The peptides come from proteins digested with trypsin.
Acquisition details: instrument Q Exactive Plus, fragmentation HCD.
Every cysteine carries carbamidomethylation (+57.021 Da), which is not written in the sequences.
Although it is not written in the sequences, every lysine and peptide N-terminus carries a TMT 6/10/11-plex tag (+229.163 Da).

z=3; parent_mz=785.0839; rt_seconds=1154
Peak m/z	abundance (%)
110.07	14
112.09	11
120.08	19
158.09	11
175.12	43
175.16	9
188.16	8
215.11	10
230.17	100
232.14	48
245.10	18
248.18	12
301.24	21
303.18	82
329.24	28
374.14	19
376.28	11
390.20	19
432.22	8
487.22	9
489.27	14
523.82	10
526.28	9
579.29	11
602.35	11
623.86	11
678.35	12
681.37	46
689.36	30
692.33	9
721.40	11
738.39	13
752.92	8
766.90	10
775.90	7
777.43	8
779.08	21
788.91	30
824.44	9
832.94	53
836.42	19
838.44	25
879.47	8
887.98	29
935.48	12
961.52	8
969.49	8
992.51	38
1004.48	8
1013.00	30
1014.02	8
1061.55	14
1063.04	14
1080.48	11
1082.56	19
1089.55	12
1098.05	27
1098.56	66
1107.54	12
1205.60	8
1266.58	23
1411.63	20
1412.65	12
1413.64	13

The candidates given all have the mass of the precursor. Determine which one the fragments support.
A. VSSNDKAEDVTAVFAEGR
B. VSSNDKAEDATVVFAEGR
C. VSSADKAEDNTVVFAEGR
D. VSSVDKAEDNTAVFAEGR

C = VSSADKAEDNTVVFAEGR.

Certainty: almost certain
Labelled peaks: 175.12 -> y1; 232.14 -> y2; 432.22 -> y4; 579.29 -> y5; 678.35 -> y6; 777.43 -> y7; 992.51 -> y9; 1107.54 -> y10; 832.94 -> y13^2+; 969.49 -> y16^2+; 1013.00 -> y17^2+; 329.24 -> b1; 689.36 -> b5; 523.82 -> b6^2+; 623.86 -> b8^2+; 681.37 -> b9^2+; 738.39 -> b10^2+; 788.91 -> b11^2+; 838.44 -> b12^2+; 887.98 -> b13^2+; 961.52 -> b14^2+; 1061.55 -> b16^2+; 158.09 -> y1-NH3; 215.11 -> y2-NH3; 1004.48 -> y17-NH3^2+; 879.47 -> b13-NH3^2+; 301.24 -> a1; 779.08 -> p-H2O^3+; 112.09 -> R-NH3 immonium; 120.08 -> F immonium; 230.17 -> tag ion